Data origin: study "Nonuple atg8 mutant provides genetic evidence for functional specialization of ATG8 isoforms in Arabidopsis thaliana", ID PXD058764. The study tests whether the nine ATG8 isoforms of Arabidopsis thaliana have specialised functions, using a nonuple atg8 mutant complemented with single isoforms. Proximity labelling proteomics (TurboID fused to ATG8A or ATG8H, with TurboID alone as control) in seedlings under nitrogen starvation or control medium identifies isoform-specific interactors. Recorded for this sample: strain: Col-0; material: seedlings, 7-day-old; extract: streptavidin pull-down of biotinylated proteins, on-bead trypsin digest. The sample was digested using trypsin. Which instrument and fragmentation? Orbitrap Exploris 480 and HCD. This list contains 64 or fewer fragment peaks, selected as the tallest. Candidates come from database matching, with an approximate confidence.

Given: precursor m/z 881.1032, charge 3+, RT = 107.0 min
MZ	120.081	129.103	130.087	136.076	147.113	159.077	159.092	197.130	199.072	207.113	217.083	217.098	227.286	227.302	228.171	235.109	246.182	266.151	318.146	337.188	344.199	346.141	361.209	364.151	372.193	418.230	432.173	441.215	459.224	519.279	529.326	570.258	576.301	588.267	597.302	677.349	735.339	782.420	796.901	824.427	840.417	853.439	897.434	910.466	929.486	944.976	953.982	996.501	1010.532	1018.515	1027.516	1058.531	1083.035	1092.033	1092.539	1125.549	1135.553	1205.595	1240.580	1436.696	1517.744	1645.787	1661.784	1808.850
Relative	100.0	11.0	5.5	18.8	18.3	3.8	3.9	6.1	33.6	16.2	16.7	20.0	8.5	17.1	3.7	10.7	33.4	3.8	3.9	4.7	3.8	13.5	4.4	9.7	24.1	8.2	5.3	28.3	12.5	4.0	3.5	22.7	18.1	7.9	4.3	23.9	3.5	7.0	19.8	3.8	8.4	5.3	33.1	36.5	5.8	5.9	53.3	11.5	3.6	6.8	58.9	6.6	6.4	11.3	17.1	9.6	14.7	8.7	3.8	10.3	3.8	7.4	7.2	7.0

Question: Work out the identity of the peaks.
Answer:
ion	m/z
immonium F	120.08
y1-H2O	129.10
y1-NH3	130.09
immonium Y	136.08
y1	147.11
internal-TG	159.08
a2	197.13
internal-SE-H2O	199.07
b2-H2O	207.11
internal-SE	217.08
internal-FS-H2O	217.10
y2-H2O	228.17
internal-FS	235.11
y2	246.18
a3	344.20
internal-FSE-H2O	346.14
y3	361.21
internal-FSE	364.15
b3	372.19
y4	418.23
b4-H2O	441.22
b4	459.22
y5	519.28
b5-H2O	570.26
y6	576.30
b5	588.27
y7	677.35
b6	735.34
y15^2	796.90
y8	840.42
y16^2	853.44
y9	897.43
y18^2	910.47
y19-H2O^2	944.98
y19^2	953.98
y10	996.50
y20-H2O^2	1018.52
y20^2	1027.52
y21-H2O^2	1083.04
y21^2	1092.03
y21^2+i	1092.54
y11	1125.55
y22^2	1135.55
b11	1205.60
y12	1240.58
y14	1436.70
b15	1645.79

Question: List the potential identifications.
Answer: (-17.03)-QIFSEFSGGIRPVDEVGYTGTGDVK
P(correct): 0.90

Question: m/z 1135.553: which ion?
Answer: The ion observed at m/z 1135.553 is y22^2. It represents the last 22 residues (SEFSGGIRPVDEVGYTGTGDVK), charge 2+.

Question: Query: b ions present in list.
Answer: b3, b4, b5, b6, b11 and b15.

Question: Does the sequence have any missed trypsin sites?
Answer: No.